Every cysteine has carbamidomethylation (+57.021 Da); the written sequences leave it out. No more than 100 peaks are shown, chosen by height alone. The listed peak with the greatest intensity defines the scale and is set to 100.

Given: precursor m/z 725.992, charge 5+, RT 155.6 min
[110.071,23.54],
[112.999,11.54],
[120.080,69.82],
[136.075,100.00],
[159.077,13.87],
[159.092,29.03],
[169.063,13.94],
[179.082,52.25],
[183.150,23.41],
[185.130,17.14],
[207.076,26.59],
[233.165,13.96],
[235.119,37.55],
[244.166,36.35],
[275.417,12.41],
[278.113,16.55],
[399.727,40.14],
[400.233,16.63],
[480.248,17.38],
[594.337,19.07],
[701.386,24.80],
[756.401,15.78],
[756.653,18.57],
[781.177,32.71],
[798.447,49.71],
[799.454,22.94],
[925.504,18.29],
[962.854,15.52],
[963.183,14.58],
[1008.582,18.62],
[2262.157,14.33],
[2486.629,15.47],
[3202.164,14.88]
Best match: ALRPDLADKVASVYEAPGFFLDLEPIPGALDAVR
Confidence: low, 60%
Alternatives: none
Measured neutral mass: 3624.924 Da
Peak annotations: 120.080 [imm. F]; 136.075 [imm. Y]; 159.077 [internal AS]; 185.130 [b2]; 399.727 [y8++]; 400.233 [y8++ isotope]; 701.386 [y7]; 798.447 [y8]; 799.454 [y8 isotope]; 925.504 [y26+++]; 1008.582 [y10]

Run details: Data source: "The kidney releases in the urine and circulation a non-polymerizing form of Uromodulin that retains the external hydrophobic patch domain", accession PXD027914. Sample organism: Homo sapiens. The sample: material: urine; method: Orbitrap Exploris 480, FAIMS 3 compensation voltages, 180 min gradient. Protein cleavage by trypsin. The fragmentation method was HCD.